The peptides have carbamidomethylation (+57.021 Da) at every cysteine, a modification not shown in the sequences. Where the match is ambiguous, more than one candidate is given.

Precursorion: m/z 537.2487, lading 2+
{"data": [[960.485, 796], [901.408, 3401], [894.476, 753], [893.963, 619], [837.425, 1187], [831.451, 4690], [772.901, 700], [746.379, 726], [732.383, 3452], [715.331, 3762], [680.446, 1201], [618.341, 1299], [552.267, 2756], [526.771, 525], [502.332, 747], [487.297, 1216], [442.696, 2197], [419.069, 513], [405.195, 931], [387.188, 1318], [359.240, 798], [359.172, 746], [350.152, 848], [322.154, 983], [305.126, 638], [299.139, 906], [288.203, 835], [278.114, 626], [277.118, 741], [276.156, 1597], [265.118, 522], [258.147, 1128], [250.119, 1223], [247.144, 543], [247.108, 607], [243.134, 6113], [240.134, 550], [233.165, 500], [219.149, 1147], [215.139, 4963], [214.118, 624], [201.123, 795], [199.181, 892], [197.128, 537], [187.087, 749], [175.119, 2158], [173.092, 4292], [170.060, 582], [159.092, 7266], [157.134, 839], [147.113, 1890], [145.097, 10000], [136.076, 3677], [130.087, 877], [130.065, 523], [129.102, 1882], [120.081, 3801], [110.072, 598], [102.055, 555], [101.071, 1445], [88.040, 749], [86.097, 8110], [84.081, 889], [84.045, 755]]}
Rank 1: TAWYFEEK
Probability correct: 99%
Other contenders: none in contention
Modified residues: none
Formula: C52H68N10O15
Mass error: -3.5 ppm
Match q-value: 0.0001
Residues the ladder does not order: T1-A2
Peak assignments:
84.045	imm. E-18
84.081	imm. K-17
102.055	imm. E
120.081	imm. F
129.102	y1-18
130.087	y1-17
136.076	imm. Y
145.097	a2
147.113	y1
159.092	imm. W
173.092	b2
258.147	y2-18
276.156	y2
277.118	int(FE)
322.154	int(WY-28)
350.152	int(WY)
359.172	b3
387.188	y3-18
405.195	y3
442.696	y6-17^2
552.267	y4
715.331	y5
901.408	y6

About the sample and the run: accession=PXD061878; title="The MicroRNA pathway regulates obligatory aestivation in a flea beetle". Taxon: Psylliodes chrysocephalus. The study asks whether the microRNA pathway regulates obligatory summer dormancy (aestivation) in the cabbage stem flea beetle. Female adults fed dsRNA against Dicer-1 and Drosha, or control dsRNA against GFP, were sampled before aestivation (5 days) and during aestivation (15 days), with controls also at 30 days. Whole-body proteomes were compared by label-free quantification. Recorded for this sample: material: whole body, adult females (pool of 4). Peptides were generated by digestion with trypsin. The instrument was Q Exactive, and the fragmentation method was HCD.